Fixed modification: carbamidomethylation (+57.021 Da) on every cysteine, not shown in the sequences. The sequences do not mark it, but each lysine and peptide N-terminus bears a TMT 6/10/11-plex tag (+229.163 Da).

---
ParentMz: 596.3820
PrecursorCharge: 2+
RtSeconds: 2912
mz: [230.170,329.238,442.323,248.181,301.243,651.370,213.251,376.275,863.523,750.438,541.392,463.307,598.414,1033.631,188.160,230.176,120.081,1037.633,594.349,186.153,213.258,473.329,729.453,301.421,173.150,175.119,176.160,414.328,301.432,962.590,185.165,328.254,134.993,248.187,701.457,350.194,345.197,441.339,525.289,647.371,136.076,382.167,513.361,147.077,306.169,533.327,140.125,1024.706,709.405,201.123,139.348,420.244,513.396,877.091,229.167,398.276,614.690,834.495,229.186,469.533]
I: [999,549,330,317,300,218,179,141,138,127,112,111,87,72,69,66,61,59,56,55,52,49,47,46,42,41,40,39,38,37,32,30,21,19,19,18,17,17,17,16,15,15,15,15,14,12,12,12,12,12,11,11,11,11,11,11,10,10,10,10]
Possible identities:
1. VIVGMSK: 99%
Chemical formula: C48[13C]8H100N10[15N]2O13S
Calculated mass: 1190.7463 Da
Error: +2.7 ppm
Share of listed intensity explained: 67%
Backbone bonds with an ion: 6 of 6
From protein: Protein phosphatase 1 regulatory subunit 3F (Ppp1r3f, Q9JIG4)
Measured neutral mass: 1190.749 Da
Order not shown by the fragments: none
What each peak is:
230.170 → tag ion
301.243 → a1
329.238 → b1
376.275 → y1
414.328 → a2
442.323 → b2
463.307 → y2
513.396 → a3
541.392 → b3
594.349 → y3
598.414 → b4
651.370 → y4
701.457 → a5
729.453 → b5
750.438 → y5
863.523 → y6

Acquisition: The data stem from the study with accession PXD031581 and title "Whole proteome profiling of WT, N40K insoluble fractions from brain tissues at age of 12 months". Taxonomy: Mus musculus. Conditions of this sample: run type: fraction series; material: hippocampus; time: 12 months of age; extract: RIPA-insoluble fraction (8 M urea, 2% SDS); tmt mix: wild type and N40K transgenic; fraction: 35. Protease used: trypsin. The fragmentation method was HCD, and the measurements were made on Q Exactive HF.